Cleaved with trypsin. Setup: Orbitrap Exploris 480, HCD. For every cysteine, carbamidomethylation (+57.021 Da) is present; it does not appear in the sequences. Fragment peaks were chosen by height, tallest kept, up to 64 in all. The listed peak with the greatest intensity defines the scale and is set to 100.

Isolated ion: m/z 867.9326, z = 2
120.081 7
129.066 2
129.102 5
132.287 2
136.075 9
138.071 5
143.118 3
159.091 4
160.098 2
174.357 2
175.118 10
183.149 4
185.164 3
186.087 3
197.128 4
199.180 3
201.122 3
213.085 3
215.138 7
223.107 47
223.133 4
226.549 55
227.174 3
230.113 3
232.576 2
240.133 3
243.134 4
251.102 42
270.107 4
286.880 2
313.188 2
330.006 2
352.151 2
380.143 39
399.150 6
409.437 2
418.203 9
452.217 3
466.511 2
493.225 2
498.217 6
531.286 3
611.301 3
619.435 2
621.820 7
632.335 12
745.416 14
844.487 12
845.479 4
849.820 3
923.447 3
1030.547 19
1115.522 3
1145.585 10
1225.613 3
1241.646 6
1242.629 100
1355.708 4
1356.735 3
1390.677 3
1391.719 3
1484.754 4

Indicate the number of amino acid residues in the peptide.
Number of residues: 16.

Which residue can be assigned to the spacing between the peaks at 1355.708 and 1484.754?
Gap: 129.046 | Match: glutamate (E) | Residue mass: 129.043

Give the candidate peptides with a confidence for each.
* SYELPDGQ(+0.98)VITIGGER: 0.95

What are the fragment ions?
1242.629 → y12
223.107 → a2
251.102 → b2
380.143 → b3
1030.547 → y10
745.416 → y7
844.487 → y8
632.335 → y6
1145.585 → y11
175.118 → y1
418.203 → y4
136.075 → imm(Y)
621.820 → y12(2+)
215.138 → internal-IT
399.150 → internal-PDGQ(+0.98)
498.217 → internal-PDGQ(+0.98)V
1355.708 → y13
197.128 → internal-IT-18
270.107 → internal-PDG
243.134 → internal-EL
1484.754 → y14
531.286 → y5
213.085 → internal-PD
611.301 → internal-PDGQ(+0.98)VI
493.225 → b4
352.151 → a3

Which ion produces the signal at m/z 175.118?
The peak at m/z 175.118 is y1: the last residue (R), charge 1+.

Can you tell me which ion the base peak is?
The ion at m/z 1242.629 is y12, corresponding to the last 12 residues (PDGQVITIGGER), charge 1+.

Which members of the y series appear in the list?
y1, y4, y5, y6, y7, y8, y10, y11, y12, y13 and y14.

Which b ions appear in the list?
b2, b3 and b4.